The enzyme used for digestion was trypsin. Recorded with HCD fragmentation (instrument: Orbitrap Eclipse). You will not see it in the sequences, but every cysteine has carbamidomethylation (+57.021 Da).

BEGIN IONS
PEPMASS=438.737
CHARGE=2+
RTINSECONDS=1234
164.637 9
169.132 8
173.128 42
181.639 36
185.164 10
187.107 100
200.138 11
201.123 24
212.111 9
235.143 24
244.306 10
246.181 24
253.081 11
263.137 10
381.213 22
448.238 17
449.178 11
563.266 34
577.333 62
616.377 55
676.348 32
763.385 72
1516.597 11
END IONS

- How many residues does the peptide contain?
  A total of 8 residues.

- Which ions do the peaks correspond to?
  246.181 (y2 +VK), 448.238 (y4 +SD), 563.266 (y5 +D), 676.348 (y6 +L), 763.385 (y7 +S), 201.123 (b2 +LS), 173.128 (a2)

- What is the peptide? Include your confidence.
  1) LSLDSDVK | 0.99

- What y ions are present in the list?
  y2, y4, y5, y6 and y7.

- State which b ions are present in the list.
  b2.

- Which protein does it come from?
  Structural maintenance of chromosomes protein 3 (SMC3, P47037), residues 596 to 603.